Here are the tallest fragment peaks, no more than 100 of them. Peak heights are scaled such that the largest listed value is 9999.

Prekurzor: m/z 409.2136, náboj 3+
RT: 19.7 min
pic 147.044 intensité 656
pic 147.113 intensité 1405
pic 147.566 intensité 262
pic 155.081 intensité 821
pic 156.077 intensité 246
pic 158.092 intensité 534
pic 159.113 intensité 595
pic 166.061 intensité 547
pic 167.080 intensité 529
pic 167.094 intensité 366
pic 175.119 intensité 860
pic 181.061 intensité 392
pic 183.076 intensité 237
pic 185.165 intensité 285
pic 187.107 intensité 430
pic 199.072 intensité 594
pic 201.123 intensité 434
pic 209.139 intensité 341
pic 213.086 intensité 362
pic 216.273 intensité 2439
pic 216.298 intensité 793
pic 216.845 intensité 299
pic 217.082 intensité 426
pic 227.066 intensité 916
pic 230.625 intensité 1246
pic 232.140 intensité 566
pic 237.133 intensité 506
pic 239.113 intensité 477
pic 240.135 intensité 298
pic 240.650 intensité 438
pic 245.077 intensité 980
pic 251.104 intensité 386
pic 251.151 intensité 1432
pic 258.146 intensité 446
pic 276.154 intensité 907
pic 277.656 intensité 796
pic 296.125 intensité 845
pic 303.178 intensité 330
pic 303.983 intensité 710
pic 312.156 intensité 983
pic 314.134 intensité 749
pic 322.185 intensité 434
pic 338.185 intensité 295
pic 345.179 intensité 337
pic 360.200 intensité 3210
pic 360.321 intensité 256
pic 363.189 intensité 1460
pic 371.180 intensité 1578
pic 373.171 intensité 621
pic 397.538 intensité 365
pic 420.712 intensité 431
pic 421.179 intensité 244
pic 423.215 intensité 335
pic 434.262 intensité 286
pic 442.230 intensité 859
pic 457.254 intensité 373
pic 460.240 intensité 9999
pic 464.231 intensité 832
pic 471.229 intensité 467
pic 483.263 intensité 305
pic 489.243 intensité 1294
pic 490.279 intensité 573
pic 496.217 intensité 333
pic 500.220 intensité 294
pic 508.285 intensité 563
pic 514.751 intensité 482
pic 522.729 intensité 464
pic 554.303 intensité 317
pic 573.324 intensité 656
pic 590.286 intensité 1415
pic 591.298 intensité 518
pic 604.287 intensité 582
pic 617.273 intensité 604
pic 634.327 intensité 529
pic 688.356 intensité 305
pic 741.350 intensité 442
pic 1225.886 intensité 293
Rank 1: LHASVQTEGAGR
P(correct): 0.99
Chemical formula: C50H84N18O18; Calculated mass: 1224.6211 Da; Precursor error: -1.7 ppm; Matched intensity: 20%; Bond coverage: 9 of 11; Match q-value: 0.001; From protein: DNA excision repair protein ERCC-5 (ERCC5, Q3B7N6); Observed mass: 1224.619 Da
Ion assignments: y_1 (175.119); y_2 (232.140); y_3 (303.178); y_4 (360.200); y_5 (489.243); y_6 (590.286); b_2 (251.151); b_3 (322.185); b_5 (508.285); y_1-NH3 (158.092); y_5-H2O (471.229); b_5-H2O (490.279)
Likely interfering peptide: EDIPSEK (2+), giving y_1 (147.113); b_2 (245.077); y_2 (276.154); y_3 (363.189); y_4 (460.240); y_5 (573.324); y_6 (688.356)

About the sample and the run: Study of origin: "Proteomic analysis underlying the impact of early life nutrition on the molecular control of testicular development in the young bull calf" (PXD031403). Species of origin: Bos taurus. Experimental condition: material: testes parenchyma. Digestion of the proteins employed trypsin. The measurements used Q Exactive as the mass spectrometer and HCD for fragmentation.